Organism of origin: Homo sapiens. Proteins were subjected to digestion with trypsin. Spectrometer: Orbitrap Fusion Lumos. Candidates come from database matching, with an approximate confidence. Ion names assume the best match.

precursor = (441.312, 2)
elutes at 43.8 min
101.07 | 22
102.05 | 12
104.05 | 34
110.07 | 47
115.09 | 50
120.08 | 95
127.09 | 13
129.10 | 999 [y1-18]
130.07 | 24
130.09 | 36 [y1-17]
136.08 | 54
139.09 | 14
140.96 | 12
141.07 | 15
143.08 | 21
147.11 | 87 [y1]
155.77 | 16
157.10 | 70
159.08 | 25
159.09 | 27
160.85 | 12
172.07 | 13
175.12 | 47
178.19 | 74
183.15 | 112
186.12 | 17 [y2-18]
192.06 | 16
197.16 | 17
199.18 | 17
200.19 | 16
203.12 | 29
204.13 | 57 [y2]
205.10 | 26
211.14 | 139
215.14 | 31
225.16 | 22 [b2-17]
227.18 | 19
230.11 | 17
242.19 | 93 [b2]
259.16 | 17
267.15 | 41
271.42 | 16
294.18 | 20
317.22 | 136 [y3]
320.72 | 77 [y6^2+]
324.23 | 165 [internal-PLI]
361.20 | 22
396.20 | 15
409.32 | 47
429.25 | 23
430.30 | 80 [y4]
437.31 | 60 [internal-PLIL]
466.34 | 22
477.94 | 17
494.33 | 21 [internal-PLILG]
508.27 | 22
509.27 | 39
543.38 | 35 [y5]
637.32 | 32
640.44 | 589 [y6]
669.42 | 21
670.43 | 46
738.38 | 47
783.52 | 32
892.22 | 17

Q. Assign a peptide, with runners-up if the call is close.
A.
1) LKPLILGK - 0.99

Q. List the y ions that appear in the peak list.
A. y1, y2, y3, y4, y5 and y6.

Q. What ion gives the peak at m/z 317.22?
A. m/z: 317.22 | Ion: y3 | Description: the last 3 residues (LGK), charge 1+

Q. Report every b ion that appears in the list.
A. b2.

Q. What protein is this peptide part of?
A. Phospholipid-transporting ATPase ABCA7 (ABCA7, Q8IZY2), residues 287 to 294.